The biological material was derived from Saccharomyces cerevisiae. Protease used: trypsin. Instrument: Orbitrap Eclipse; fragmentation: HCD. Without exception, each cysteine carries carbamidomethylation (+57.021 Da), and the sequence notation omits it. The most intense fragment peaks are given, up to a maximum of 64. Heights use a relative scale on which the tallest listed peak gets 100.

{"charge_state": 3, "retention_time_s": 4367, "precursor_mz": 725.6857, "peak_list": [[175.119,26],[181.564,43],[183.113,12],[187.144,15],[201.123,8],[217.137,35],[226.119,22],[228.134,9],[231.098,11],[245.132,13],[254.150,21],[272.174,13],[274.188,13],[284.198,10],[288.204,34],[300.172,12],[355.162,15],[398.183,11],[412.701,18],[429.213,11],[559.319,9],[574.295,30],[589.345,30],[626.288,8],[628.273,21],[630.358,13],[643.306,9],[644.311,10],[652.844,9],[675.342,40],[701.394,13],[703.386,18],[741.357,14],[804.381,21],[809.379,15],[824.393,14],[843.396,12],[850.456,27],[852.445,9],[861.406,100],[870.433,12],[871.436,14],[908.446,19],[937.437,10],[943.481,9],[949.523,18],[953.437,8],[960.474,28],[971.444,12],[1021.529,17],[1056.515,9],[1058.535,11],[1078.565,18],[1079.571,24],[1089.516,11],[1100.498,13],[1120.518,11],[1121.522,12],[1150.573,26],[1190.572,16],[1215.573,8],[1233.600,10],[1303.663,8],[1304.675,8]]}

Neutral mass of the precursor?
The neutral mass is 2174.035 Da, from (m/z − 1.00728) × 3.

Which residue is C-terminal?
R, arginine.

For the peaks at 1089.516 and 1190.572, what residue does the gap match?
Peak-to-peak difference 101.056; matches threonine (T), residue mass 101.048.

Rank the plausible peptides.
MLPWNTEITEVGETGNDIR
Confidence in the match: 0.99

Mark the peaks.
y1 (175.119) | y2 (288.204) | y5 (574.295) | y6 (675.342) | y7 (804.381) | y8 (861.406) | y9 (960.474) | y10 (1089.516) | y11 (1190.572) | y15++ (824.393) | y17+++ (644.311) | b2 (245.132) | b10 (1215.573) | y8-H2O (843.396) | a2 (217.137) | int. PWN (398.183) | int. PWNTE (628.273) | int. PWNTEI (741.357)